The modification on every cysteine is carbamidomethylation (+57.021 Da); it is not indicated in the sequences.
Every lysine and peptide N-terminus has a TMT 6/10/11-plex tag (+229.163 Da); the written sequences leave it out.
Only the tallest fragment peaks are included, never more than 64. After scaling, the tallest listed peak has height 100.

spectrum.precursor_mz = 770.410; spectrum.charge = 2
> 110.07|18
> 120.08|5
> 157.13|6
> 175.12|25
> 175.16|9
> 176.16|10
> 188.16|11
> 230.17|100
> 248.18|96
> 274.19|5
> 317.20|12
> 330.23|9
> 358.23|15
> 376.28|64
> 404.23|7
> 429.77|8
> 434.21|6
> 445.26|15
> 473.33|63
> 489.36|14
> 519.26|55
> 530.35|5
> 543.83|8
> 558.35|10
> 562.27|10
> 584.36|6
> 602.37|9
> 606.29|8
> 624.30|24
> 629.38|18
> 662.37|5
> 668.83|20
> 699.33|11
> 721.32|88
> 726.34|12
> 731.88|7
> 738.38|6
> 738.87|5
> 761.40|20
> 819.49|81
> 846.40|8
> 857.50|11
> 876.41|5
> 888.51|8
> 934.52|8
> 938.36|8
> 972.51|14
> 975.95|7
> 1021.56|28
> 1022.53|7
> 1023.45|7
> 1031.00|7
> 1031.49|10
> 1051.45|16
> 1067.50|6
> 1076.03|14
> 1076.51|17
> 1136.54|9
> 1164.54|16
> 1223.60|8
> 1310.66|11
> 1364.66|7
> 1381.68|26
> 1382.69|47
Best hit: SSDSN[+0.9840]GCLIK (very high, 99%)
PTMs: deamidation on N5; Chemical formula: C58[13C]8H112N14[15N]2O23S; Calculated monoisotopic mass: 1538.8016 Da; Explained intensity: 45%; Bond coverage: 8 of 9; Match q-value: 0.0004; From protein: V-set and immunoglobulin domain containing 10 like (VSIG10L, A0A8V0YY45); Order taken from the database: G6-C7
Annotation:
230.17,cleaved tag
317.20,b1
376.28,y1
404.23,b2
489.36,y2
519.26,b3
606.29,b4
721.32,b5
761.40,parent-H2O²⁺
819.49,y5
934.52,y6
938.36,b7
1021.56,y7
1023.45,a8
1051.45,b8
1136.54,a9
1164.54,b9
1223.60,y9

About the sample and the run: Sample organism: Gallus gallus. Sample conditions: strain: specific-pathogen-free chicken; material: bursa of Fabricius; fraction: 5. Cleaved with trypsin. Fragmentation: HCD; instrument: Q Exactive Plus.